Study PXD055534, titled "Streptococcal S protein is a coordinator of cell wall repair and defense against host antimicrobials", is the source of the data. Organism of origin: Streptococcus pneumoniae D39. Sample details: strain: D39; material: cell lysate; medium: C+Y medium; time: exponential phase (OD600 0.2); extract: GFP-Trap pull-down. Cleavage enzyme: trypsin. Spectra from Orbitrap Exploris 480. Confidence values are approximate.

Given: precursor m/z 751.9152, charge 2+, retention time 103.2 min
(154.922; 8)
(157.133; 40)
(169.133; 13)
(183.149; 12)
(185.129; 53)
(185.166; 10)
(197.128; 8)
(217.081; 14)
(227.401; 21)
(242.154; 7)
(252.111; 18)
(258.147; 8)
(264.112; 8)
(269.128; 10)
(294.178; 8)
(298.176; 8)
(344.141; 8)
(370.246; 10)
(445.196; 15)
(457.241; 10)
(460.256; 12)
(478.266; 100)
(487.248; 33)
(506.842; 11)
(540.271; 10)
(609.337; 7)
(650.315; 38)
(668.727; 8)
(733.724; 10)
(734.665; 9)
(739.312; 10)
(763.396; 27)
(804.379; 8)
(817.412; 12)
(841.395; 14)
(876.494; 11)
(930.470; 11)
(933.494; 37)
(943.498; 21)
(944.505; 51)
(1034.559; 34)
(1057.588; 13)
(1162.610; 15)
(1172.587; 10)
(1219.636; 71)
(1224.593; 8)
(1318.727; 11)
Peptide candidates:
1) ALVGGATGLIGDPSFK: 0.99
PTMs: none
Monoisotopic mass: 1501.8140 Da
Error: +1.2 ppm
Intensity explained: 51%
Source protein: Tyrosine--tRNA ligase (tyrS, Q04I74)
Taxon: Streptococcus pneumoniae
Measured neutral mass: 1501.816 Da
Specificity: one end was not made by the enzyme
Order taken from the database: A1-L2, G5-A6, G11-D12, P13-S14, F15-K16
Interpreted peaks: 478.266 -> y4; 1219.636 -> y13; 185.129 -> b2; 157.133 -> a2; 650.315 -> y6; 933.494 -> y9; 1034.559 -> y10; 763.396 -> y7; 1162.610 -> y12; 460.256 -> y4-H2O; 876.494 -> y8; 294.178 -> y2; 609.337 -> b8-H2O